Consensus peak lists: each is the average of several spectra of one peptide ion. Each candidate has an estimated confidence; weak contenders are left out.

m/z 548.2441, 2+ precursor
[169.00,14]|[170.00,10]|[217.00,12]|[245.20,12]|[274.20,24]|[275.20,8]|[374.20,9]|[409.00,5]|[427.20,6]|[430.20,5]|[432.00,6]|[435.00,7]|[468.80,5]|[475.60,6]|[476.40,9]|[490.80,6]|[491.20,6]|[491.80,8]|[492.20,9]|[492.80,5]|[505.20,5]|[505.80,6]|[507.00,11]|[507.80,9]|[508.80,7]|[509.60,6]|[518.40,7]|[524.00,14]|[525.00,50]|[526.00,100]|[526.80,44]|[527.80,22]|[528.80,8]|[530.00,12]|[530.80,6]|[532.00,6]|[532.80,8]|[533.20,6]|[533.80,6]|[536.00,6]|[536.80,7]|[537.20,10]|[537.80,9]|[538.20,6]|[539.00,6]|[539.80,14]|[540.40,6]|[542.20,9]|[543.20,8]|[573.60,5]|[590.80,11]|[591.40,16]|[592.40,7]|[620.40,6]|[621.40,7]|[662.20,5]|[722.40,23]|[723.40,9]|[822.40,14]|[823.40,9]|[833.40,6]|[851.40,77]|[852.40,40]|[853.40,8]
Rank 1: LMEMDSDVR, 99%
Modifications: none
Intensity explained: 32%
Bonds covered: 6 of 8
Peak annotations:
- b2, 245.20
- y2, 274.20
- b3, 374.20
- y4, 476.40
- y8 2+, 491.80
- b4, 505.20
- y5, 591.40
- b5, 620.40
- y6, 722.40
- y6 M+1, 723.40
- b7, 822.40
- b7 M+1, 823.40
- y7-H2O, 833.40
- y7, 851.40
- y7 M+1, 852.40

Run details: In terms of species, the sample is from Danio rerio. For these spectra the fragmentation method was CID. Fragment tolerance: 0.5 m/z.